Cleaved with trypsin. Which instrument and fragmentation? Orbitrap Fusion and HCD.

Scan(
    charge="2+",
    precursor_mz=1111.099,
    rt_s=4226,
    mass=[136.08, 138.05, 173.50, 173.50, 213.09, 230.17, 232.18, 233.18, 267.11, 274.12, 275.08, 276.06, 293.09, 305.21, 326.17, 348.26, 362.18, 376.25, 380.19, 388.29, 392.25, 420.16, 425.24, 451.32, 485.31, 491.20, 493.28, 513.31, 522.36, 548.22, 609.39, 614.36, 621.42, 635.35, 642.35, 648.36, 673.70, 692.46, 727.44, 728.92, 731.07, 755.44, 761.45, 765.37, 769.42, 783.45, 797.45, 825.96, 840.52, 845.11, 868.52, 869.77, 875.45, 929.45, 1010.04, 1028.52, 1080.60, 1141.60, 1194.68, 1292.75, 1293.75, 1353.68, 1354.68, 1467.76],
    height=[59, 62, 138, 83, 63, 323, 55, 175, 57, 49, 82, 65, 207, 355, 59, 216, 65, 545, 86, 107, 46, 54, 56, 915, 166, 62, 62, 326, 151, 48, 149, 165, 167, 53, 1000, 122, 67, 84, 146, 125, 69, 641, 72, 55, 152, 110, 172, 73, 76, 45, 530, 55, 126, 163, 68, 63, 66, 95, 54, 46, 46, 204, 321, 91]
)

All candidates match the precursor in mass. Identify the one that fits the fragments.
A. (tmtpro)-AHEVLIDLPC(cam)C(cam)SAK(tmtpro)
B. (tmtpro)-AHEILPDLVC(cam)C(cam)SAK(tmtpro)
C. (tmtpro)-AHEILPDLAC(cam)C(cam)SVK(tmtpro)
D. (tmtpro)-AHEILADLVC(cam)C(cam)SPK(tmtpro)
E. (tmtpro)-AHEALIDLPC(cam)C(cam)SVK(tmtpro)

Selected: B, (tmtpro)-AHEILPDLVC(cam)C(cam)SAK(tmtpro). b and y ion matches: 9 for A, 15 for B, 11 for C, 7 for D and 5 for E.

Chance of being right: 0.99
Assigned peaks:
b3: 642.35
y1: 451.32
b4: 755.44
b1: 376.25
b5: 868.52
cleaved tag: 305.21
b2: 513.31
y9 13C: 1354.68
a1: 348.26
y9: 1353.68
a2: 485.31
a3: 614.36
y5: 929.45
y4: 769.42
y2: 522.36
y3: 609.39
a4: 727.44
y7: 1141.60
internal-HEI: 380.19
a5: 840.52
b7: 1080.60
internal-HEI-H2O: 362.18
y6: 1028.52
internal-PD: 213.09
internal-HEIL: 493.28
internal-LPD: 326.17
internal-HE: 267.11
internal-PDLV: 425.24
b9 13C: 1293.75
b9: 1292.75